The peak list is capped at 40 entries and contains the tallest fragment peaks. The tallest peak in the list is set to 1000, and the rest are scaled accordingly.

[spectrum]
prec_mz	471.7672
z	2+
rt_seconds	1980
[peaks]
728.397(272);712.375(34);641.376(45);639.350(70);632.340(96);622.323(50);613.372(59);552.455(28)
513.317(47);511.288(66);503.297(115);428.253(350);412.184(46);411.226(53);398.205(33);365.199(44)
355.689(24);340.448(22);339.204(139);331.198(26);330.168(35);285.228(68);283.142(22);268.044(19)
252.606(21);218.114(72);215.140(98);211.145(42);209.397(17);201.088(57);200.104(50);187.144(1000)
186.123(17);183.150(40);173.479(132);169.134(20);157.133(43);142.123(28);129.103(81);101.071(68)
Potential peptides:
- TLDGKPLQA (confident)
Modified residues: none
Molecular formula: C41H71N11O14
Theoretical neutral mass: 941.5182 Da
Bond coverage: 5 of 8
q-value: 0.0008
Organism: Homo sapiens
Observed mass: 941.520 Da
Fragment assignments: 101.071 [imm(Q)], 183.150 [PL-CO internal], 186.123 [GK internal], 187.144 [a2], 200.104 [y2-H2O], 201.088 [y2-NH3], 211.145 [PL internal], 215.140 [b2], 218.114 [y2], 330.168 [b3], 331.198 [y3], 339.204 [PLQ internal], 398.205 [DGKP internal], 411.226 [y4-NH3], 428.253 [y4], 613.372 [y6], 728.397 [y7]

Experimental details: The origin of the sample is Homo sapiens. Sample conditions: run type: fraction series; strain: SK-N-MC expressing HLA-A*02:01; material: cells; health: Ewing sarcoma; treatment: untreated; extract: HLA class I peptides (bb7.2 immunoprecipitation); fraction: 1. The peptides were measured without protease digestion. The data come from Orbitrap Fusion.